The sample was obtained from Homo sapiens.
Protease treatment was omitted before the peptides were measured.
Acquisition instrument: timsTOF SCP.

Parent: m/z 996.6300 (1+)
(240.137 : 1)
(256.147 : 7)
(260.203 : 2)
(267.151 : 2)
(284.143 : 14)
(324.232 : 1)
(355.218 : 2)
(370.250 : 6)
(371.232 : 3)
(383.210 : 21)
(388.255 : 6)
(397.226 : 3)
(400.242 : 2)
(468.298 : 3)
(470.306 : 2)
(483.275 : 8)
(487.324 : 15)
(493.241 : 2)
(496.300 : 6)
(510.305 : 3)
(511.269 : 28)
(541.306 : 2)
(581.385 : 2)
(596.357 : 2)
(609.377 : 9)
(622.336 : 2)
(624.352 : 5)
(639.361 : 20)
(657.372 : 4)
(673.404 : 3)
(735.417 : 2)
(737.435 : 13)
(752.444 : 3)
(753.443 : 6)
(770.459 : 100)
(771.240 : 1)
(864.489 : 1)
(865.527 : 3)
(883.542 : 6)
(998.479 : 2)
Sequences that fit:
#1 LIPWVQKI (99%)
Molecular formula: C50H81N11O10
Calculated mass: 995.6168 Da
Error: +6.0 ppm
Share of listed intensity explained: 83%
Bonds covered: 7 of 7
Neutral mass: 995.623 Da
Peaks accounted for:
| m/z | ion |
|---|---|
| 256.147 | internal PW-CO |
| 284.143 | internal PW |
| 324.232 | b3+ |
| 370.250 | y3-H2O+ |
| 383.210 | internal PWV |
| 388.255 | y3+ |
| 397.226 | internal IPW |
| 470.306 | y4-NH3+ |
| 487.324 | y4+ |
| 496.300 | internal IPWV |
| 510.305 | b4+ |
| 511.269 | internal PWVQ |
| 581.385 | a5+ |
| 609.377 | b5+ |
| 639.361 | internal PWVQK |
| 673.404 | y5+ |
| 737.435 | b6+ |
| 770.459 | y6+ |
| 865.527 | b7+ |
| 883.542 | y7+ |